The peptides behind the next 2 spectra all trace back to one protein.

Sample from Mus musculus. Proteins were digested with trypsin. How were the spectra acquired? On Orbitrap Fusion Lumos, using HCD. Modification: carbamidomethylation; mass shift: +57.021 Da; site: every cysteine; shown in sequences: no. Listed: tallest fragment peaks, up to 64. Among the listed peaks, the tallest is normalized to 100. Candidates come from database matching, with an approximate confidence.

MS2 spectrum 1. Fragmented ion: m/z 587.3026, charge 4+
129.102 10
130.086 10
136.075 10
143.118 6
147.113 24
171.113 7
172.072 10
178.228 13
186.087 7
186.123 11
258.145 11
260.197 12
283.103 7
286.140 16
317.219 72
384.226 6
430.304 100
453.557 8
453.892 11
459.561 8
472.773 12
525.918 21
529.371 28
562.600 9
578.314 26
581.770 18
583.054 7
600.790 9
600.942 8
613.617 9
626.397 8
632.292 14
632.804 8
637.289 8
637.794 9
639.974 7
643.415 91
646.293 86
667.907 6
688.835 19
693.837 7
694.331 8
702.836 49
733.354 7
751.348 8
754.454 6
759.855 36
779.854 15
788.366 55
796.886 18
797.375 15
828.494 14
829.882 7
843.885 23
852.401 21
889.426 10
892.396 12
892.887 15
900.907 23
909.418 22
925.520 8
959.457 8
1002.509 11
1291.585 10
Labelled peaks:
147.113	y1+
260.197	y2+
317.219	y3+
430.304	y4+
529.371	y5+
643.415	y6+
828.494	y8+
286.140	b3+
889.426	b8+
1002.509	b9+
581.770	b10++
1291.585	b11+
646.293	b11++
702.836	b12++
759.855	b13++
788.366	b14++
525.918	b14+++
852.401	b15++
909.418	b16++
129.102	y1-H2O+
130.086	y1-NH3+
626.397	y6-NH3+
754.454	y7-NH3+
925.520	y9-NH3+
637.289	b11-H2O++
693.837	b12-H2O++
751.348	b13-NH3++
779.854	b14-NH3++
843.885	b15-NH3++
900.907	b16-NH3++
258.145	a3+
583.054	parent-NH3++++
143.118	GL-CO internal
171.113	GL internal
172.072	NG internal
186.087	GQ internal
384.226	NVIG internal
637.794	b11-H2O++ isotope
Possible identities:
- N[Deamidated]GLLTDHHICEINGQNVIGLK [0.85]
- other [0.15]

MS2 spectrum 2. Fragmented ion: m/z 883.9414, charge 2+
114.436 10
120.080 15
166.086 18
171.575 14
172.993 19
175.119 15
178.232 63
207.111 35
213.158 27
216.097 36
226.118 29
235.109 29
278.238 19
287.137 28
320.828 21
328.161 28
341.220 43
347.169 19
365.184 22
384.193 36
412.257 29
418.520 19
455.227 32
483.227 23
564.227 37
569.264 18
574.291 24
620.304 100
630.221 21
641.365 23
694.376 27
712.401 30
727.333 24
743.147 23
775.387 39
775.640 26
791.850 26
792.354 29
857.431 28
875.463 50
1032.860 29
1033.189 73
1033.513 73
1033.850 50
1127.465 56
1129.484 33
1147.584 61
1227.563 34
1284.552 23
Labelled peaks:
166.086	y1+
365.184	y3+
620.304	y6+
1227.563	y12+
213.158	b2+
341.220	b3+
412.257	b4+
641.365	b6+
712.401	b7+
875.463	b8+
1147.584	b11+
347.169	y3-H2O+
287.137	ASQ internal
328.161	QAQ internal
455.227	PASQA internal
120.080	Imm-F
Possible identities:
- VIQAQTAYSANPASQAF [0.99]

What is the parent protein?
Syntenin-1 (Sdcbp, O08992).

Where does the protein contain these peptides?
VIQAQTAYSANPASQAF (15-31), NGLLTDHHICEINGQNVIGLK (231-251).

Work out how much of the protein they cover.
Sequence coverage is 13% (38 of 299 residues).